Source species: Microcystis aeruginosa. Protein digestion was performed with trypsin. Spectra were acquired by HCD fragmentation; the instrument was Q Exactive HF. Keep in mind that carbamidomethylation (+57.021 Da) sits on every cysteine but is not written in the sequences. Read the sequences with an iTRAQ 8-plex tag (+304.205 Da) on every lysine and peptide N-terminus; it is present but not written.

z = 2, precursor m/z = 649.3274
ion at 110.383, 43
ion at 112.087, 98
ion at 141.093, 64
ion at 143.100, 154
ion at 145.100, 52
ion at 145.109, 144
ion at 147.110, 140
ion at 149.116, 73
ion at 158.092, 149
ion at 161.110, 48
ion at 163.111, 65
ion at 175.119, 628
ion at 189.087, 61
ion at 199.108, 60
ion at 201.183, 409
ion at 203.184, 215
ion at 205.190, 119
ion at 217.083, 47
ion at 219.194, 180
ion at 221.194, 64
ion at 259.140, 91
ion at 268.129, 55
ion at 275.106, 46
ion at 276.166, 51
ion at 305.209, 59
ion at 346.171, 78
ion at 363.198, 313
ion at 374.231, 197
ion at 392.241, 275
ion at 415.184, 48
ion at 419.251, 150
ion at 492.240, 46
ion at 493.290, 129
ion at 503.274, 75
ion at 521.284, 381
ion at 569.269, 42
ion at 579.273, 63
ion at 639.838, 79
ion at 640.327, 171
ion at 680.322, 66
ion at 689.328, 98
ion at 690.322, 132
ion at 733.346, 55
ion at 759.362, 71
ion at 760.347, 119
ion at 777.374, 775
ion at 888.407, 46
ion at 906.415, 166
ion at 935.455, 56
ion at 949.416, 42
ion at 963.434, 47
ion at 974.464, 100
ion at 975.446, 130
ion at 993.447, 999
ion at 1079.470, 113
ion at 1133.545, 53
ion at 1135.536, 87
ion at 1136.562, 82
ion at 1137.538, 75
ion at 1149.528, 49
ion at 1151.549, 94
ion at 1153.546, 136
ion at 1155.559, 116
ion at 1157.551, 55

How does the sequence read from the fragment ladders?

The uncharged mass of the precursor at m/z 649.3274 (2+) is 1296.640 Da.

y series (read from the C-terminus; start 19.018, water plus a proton):
y1 175.119: +156.101 = R
y2 276.166: +101.047 = T
y3 363.198: +87.032 = S
y4 492.240: +129.042 = E
y5 579.273: +87.033 = S
y6 680.322: +101.049 = T
y7 777.374: +97.052 = P
y8 906.415: +129.041 = tentatively E
End of the y ladder to MH+: 391.23 = S with the terminal +304.21

In the b series, reading runs from the N-terminus and begins at a proton (1.007):
b1 392.241: +391.234 = S with the terminal +304.21
b2 521.284: +129.043 = tentatively E
b(n) 935.455: +414.171 = a stretch that the mass alone does not identify
From the last b ion to the whole peptide (MH+ - H2O): 344.18 = a stretch that the mass alone does not identify

Sequence with mass gaps: S<129.043>PTSESTR.

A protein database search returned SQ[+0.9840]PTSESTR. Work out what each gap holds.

- Q[+0.9840]: calculated 129.043, observed 129.043
The whole peptide comes to 1296.646 Da, against 1296.640 measured.

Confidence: 0.99
Peak identities:
ion	m/z
y7	777.374
y1	175.119
b2	521.284
y3	363.198
b1	392.241
precursor-H2O++	640.327
y8	906.415
y1-NH3	158.092
a2	493.290
y7-NH3	760.347
immonium R-NH3	112.087
y2-NH3	259.140
y3-NH3	346.171
b2-H2O	503.274
y7-H2O	759.362
y6	680.322
y5	579.273
int. TS	189.087
int. PT	199.108
b6	935.455
y2	276.166
int. Q[+0.9840]PTS	415.184
int. SE	217.083
y4	492.240
y8-H2O	888.407